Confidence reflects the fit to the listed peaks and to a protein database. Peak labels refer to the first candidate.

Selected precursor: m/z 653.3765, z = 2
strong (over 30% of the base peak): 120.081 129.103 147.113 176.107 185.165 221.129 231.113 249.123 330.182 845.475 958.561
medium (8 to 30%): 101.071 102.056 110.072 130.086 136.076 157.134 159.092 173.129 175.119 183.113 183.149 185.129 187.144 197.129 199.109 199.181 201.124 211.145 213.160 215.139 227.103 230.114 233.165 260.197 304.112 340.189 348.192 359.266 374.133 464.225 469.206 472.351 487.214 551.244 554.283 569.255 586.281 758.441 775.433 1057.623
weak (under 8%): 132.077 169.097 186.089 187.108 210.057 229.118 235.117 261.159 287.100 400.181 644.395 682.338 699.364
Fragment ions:
- y1, 147.11
- y2, 260.20
- y3, 359.27
- y4, 472.35
- y6, 644.40
- y7, 758.44
- y8, 845.48
- y9, 958.56
- y10, 1057.62
- b2, 249.12
- b3, 348.19
- y1-H2O, 129.10
- y1-NH3, 130.09
- b2-H2O, 231.11
- b3-H2O, 330.18
- a2, 221.13
- internal TV-CO, 173.13
- internal TV-H2O, 183.11
- internal VL-CO, 185.17
- internal TV, 201.12
- internal VL, 213.16
- internal DL, 229.12
- internal NGD, 287.10
- internal SNGD, 374.13
- internal NGDL, 400.18
- F immonium, 120.08
Best hit: FTVLSNGDLVIK
ID confidence: 99%
Chemical formula: C60H100N14O18; Calculated monoisotopic mass: 1304.7340 Da; Precursor error: +3.4 ppm; Explained intensity: 62%; Cleavages seen: 9 of 11; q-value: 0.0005; Species: Caenorhabditis elegans; Precursor neutral mass: 1304.738 Da; Order not shown by the fragments: F1-T2, G7-D8

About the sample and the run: Species in the dataset: Caenorhabditis elegans and Homo sapiens. Digestion was done with trypsin. Instrument used: Q Exactive HF. Fragmentation used: HCD.